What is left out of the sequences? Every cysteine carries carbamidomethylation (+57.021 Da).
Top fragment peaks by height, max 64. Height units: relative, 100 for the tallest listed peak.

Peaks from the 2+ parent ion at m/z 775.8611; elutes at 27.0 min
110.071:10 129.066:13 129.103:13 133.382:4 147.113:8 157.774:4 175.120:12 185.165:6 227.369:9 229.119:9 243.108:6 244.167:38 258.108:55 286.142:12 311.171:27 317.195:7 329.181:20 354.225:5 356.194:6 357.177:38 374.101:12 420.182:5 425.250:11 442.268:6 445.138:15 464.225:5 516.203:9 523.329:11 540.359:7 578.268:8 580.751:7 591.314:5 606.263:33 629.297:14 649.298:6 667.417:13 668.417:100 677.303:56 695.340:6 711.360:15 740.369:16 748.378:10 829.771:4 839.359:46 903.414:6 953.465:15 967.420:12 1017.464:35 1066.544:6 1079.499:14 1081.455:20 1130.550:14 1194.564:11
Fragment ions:
  175.120 y1 +R
  317.195 y3 +AA
  464.225 y4 +M[Oxidation]
  839.359 y7 +PM[Oxidation]M
  420.182 y7++
  967.420 y8 +Q
  1081.455 y9 +N
  1194.564 y10 +I
  129.066 b2 +AG
  258.108 b3 +E
  357.177 b4 +V
  903.414 y8-CH4SO
  1017.464 y9-CH4SO
  1130.550 y10-CH4SO
  695.340 b7-NH3
  329.181 a4
  286.142 internal-GEV
  356.194 internal-INQ
Candidate peptides:
1) AGEVINQPM[Oxidation]MM[Oxidation]AAR (tentative, 50%)
2) AGEVINQPMM[Oxidation]M[Oxidation]AAR (speculative, 35%)
3) AGEVINQPM[Oxidation]M[Oxidation]MAAR (speculative, 15%)
Protein: Vinculin (VCL, P18206)
Residues: 890-903
Species: Homo sapiens
Observed mass: 1549.708 Da

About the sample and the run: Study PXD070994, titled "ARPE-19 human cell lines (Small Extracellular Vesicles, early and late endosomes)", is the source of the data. Origin (species): Homo sapiens. Sample conditions: strain: ARPE-19; material: small extracellular vesicles. Cleavage enzyme: trypsin. The experiment used Q Exactive HF as its mass spectrometer.